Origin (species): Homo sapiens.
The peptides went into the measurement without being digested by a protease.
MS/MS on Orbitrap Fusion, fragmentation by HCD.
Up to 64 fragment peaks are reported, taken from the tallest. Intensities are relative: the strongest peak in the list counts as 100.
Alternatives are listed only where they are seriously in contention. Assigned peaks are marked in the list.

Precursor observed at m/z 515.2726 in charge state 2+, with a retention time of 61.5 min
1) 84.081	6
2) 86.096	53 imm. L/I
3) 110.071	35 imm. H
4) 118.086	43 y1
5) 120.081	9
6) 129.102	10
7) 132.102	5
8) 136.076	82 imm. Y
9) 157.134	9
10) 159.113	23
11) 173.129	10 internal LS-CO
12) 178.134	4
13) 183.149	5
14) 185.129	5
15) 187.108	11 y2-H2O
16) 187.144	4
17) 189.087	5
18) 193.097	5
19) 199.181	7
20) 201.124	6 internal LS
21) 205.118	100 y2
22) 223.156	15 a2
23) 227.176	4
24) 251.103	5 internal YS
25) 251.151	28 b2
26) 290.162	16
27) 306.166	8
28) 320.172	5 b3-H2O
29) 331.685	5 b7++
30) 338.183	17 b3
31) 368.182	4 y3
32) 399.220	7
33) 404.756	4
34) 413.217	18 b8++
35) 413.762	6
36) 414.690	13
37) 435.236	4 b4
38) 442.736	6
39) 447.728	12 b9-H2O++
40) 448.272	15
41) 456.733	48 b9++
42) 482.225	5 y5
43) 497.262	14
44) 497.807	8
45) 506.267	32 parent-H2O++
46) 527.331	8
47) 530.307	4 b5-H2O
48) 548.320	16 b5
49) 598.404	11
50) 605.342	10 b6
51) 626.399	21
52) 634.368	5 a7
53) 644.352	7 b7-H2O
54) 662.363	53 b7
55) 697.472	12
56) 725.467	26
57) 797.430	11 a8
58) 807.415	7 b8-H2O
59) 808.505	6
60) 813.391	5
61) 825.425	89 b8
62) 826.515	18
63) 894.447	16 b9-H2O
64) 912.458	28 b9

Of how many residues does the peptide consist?
10 residues in total.

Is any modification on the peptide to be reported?
No, none.

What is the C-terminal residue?
Valine (V)

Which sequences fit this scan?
{"HLSPLGGYSV": "99%"}

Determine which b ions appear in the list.
b2, b3, b4, b5, b6, b7, b8 and b9.

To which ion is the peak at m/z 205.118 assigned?
m/z: 205.118 | Ion: y2 | Description: the last 2 residues (SV), charge 1+

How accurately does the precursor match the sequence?
The error is +1.5 ppm relative to the theoretical m/z of 515.2718.

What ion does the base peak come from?
The ion y2 gives the peak at m/z 205.118; it corresponds to the last 2 residues (SV), charge 1+.